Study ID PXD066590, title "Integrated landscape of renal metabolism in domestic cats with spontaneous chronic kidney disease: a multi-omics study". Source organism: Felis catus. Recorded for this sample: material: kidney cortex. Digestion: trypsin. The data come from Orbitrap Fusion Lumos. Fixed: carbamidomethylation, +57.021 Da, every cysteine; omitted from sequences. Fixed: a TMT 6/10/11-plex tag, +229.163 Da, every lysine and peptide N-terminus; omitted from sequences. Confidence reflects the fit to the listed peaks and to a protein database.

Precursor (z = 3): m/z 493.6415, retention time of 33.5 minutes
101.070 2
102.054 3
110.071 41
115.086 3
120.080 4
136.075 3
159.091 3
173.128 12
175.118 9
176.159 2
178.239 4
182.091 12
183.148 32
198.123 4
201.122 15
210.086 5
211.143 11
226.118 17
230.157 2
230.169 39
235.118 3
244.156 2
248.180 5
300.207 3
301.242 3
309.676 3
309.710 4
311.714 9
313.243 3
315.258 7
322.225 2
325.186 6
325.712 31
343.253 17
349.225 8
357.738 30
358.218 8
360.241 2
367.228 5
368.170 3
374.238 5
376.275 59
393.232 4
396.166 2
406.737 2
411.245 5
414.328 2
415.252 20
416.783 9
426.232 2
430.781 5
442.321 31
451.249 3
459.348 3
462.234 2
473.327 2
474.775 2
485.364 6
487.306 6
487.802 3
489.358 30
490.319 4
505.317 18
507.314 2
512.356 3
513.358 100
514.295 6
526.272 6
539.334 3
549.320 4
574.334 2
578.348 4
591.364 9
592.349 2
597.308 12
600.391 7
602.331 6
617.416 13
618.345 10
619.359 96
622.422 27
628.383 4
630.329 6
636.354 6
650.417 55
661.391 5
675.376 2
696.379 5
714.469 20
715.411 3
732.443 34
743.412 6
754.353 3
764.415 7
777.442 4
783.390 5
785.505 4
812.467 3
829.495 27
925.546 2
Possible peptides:
1. IVAHPLNEK 0.99
Molecular formula: C62[13C]8H117N15[15N]2O17; Calculated monoisotopic mass: 1477.9022 Da; Error: +0.3 ppm; Matched intensity: 63%; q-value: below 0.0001; Precursor neutral mass: 1477.903 Da
Marked peaks: 102.054 [imm E], 110.071 [imm H], 183.148 [internal-PL-28], 211.143 [internal-PL], 230.169 [whole tag], 235.118 [internal-HP], 244.156 [y2-18^2], 315.258 [a1], 325.186 [internal-PLN], 325.712 [b4^2], 343.253 [b1], 374.238 [b5^2], 376.275 [y1], 406.737 [y5-17^2], 414.328 [a2], 415.252 [y5^2], 430.781 [b6^2], 442.321 [b2], 474.775 [y6-18^2], 485.364 [a3], 487.306 [y2-18], 487.802 [b7^2], 505.317 [y2], 513.358 [b3], 602.331 [y3-17], 619.359 [y3], 622.422 [a4], 650.417 [b4], 715.411 [y4-17], 732.443 [y4], 812.467 [y5-17], 829.495 [y5]